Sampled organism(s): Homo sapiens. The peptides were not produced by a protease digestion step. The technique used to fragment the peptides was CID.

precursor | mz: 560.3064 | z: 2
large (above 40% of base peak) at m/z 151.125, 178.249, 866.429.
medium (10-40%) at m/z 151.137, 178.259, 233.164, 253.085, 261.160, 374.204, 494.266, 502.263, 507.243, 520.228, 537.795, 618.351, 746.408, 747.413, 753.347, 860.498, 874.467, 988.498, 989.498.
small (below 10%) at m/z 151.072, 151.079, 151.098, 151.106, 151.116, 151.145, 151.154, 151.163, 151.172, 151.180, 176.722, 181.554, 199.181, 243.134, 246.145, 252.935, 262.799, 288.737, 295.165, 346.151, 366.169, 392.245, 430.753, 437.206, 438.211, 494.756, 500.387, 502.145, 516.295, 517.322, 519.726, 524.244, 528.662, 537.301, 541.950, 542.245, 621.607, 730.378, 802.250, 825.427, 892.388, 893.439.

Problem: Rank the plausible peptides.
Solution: ILYDLQQNL
Assignment confidence: near certain

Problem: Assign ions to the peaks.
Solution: 246.145 y2; 374.204 y3; 502.263 y4; 730.378 y6; 893.439 y7; 618.351 b5; 746.408 b6; 874.467 b7; 989.498 y8-NH3; 199.181 a2

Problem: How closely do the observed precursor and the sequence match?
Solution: Using the theoretical m/z of 560.3059, one obtains an error of +1.0 ppm.

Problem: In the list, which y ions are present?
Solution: y2, y3, y4, y6 and y7.